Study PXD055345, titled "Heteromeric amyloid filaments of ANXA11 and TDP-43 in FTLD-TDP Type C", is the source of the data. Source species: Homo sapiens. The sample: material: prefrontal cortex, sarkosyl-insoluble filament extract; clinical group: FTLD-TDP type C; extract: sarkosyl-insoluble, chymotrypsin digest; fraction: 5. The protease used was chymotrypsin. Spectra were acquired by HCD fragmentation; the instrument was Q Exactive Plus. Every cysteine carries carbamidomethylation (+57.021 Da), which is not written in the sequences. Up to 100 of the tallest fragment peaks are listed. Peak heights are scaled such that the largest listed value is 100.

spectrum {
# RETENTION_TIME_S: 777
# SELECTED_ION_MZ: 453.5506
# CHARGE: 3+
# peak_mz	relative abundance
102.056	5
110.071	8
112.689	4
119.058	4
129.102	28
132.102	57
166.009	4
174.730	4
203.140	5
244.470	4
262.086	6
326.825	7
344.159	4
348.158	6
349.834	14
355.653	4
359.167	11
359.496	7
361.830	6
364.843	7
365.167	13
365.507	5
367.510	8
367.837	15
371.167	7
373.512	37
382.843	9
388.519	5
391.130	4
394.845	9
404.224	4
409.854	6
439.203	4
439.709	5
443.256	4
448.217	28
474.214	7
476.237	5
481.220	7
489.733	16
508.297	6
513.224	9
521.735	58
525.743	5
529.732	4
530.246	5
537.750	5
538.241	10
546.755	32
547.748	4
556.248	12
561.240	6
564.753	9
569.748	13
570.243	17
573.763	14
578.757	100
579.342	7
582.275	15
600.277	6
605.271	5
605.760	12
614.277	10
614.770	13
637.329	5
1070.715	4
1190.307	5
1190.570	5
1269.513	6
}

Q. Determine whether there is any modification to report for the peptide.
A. Yes, report oxidation on M8.

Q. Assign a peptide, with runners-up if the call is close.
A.
1) KKNHEEEM[+15.9949]NAL [0.99]

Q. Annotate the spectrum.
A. {"imm E": 102.056, "imm H": 110.071, "b2^2": 129.102, "y1": 132.102, "y2": 203.140, "internal M[+15.9949]N": 262.086, "internal EM[+15.9949]N": 391.130, "b7-NH3^2": 439.709, "b7^2": 448.217, "b4": 508.297, "b8-NH3^2": 513.224, "b8^2": 521.735, "b9-H2O^2": 569.748, "b9-NH3^2": 570.243, "b9^2": 578.757, "b10-H2O^2": 605.271, "b10-NH3^2": 605.760, "b10^2": 614.277}